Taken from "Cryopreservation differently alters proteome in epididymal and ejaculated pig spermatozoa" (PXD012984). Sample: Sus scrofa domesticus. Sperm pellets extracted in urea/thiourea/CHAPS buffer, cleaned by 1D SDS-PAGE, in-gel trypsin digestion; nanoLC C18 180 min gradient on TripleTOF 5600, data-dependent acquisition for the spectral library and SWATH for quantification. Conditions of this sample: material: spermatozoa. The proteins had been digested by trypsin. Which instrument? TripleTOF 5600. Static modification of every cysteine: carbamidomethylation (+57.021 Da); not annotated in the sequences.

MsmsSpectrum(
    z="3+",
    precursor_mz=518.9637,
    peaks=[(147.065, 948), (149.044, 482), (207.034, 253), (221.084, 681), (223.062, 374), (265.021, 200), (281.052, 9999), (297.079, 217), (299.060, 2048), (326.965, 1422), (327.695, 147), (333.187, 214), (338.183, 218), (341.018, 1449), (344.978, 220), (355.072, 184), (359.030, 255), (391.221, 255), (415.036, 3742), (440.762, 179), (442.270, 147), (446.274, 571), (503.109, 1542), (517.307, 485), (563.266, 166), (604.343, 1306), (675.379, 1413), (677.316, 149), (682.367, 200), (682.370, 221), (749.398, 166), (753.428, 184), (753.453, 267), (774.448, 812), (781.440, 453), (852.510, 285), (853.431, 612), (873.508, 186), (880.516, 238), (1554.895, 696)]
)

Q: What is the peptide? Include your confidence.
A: HKIM(ox)VGVVASAITGR (99%)

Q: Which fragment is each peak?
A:
y3 333.19
b7^2 391.22
b8^2 440.76
y4 446.27
y5 517.31
y6 604.34
y7 675.38
b6 682.37
y8 774.45
b7 781.44
a8 852.51
y9 873.51
b8 880.52

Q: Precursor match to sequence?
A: A theoretical m/z of 518.9643 puts the error at -1.2 ppm.

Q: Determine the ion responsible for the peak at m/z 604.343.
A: The ion y6 accounts for m/z 604.343: the last 6 residues (SAITGR), charge 1+.